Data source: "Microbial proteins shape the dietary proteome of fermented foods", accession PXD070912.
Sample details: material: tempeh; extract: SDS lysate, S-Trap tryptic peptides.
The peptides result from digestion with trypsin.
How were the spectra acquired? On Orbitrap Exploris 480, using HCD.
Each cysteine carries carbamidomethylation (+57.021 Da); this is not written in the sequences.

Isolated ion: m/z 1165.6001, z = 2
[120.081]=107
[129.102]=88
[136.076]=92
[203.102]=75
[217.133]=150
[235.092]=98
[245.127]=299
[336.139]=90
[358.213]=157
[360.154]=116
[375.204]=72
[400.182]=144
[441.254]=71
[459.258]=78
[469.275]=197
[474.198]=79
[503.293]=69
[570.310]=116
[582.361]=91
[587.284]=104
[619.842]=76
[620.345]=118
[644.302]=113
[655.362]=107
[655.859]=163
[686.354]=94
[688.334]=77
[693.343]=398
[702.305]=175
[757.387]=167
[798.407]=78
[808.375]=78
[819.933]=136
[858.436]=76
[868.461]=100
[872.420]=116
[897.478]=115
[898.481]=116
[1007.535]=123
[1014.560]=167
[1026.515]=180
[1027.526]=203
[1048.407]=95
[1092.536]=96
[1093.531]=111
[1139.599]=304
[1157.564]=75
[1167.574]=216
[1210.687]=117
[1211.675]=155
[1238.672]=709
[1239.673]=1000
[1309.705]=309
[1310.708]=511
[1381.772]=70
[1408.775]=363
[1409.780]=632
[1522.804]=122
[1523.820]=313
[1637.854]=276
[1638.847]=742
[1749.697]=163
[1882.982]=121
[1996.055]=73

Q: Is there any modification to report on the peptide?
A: No reportable modification.

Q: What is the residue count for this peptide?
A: 21 residues.

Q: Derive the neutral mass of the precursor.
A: 2329.186 Da, where the mass equals 2 times (m/z − 1.00728).

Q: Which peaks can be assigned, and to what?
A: {"Imm-F": 120.081, "y2": 235.092, "y3": 336.139, "int PFI": 358.213, "int DPF": 360.154, "int AVND": 400.182, "int PFIT": 459.258, "int NDPF": 474.198, "b10++": 570.310, "b11++": 619.842, "b12++": 655.362, "b12++ isotope": 655.859, "y6": 693.343, "b7": 798.407, "y7": 808.375, "b8": 897.478, "b8 isotope": 898.481, "b9": 1026.515, "b9 isotope": 1027.526, "y10": 1092.536, "y10 isotope": 1093.531, "b10": 1139.599, "b11": 1238.672, "b11 isotope": 1239.673, "b12": 1309.705, "b13": 1408.775, "b14": 1522.804, "b15": 1637.854}

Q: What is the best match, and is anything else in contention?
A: VALQRDDVELVAVNDPFITTD
Match confidence: very high
Could also be: none found

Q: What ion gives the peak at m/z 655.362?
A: The identity of the m/z 655.362 peak is b12++: the first 12 residues (VALQRDDVELVA), charge 2+.